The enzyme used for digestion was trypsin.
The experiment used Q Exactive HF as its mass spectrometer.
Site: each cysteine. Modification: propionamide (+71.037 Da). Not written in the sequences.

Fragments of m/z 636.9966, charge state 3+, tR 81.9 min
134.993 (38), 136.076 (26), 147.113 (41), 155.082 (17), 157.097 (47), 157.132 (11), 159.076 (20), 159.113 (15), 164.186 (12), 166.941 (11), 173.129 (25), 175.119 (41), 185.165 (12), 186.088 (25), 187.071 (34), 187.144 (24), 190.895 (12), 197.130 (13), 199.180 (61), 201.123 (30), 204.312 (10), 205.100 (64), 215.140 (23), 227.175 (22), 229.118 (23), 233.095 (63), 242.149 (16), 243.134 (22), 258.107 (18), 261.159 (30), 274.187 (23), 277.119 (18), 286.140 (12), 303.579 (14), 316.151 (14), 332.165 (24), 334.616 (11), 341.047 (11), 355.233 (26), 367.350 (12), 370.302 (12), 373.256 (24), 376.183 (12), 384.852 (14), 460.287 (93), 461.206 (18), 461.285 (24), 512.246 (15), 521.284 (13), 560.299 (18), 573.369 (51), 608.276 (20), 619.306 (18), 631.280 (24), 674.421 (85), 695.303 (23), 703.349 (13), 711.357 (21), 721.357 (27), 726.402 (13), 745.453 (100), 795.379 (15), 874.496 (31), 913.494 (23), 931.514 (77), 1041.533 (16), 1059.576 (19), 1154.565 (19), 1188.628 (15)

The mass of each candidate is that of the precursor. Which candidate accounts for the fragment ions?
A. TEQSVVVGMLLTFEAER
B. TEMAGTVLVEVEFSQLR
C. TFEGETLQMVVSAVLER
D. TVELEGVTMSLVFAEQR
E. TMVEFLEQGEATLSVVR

The answer is E. The number of matched b and y ions is 1 for A, 1 for B, 1 for C, 2 for D and 16 for E.

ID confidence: 99%
Fragment ions:
159.076,int. GE-CO
173.129,int. LS-CO
175.119,y1
186.088,int. QG
187.071,int. GE
187.144,int. TL-CO
197.130,int. TL-H2O
201.123,int. LS
205.100,a2
215.140,int. TL
229.118,int. VE
233.095,b2
243.134,int. LE
258.107,int. EQ
261.159,int. FL
274.187,y2
277.119,int. EF
332.165,b3
373.256,y3
460.287,y4
461.206,b4
521.284,y10-H2O++
573.369,y5
608.276,b5
674.421,y6
703.349,b6-H2O
721.357,b6
745.453,y7
874.496,y8
913.494,y9-H2O
931.514,y9
1059.576,y10
1188.628,y11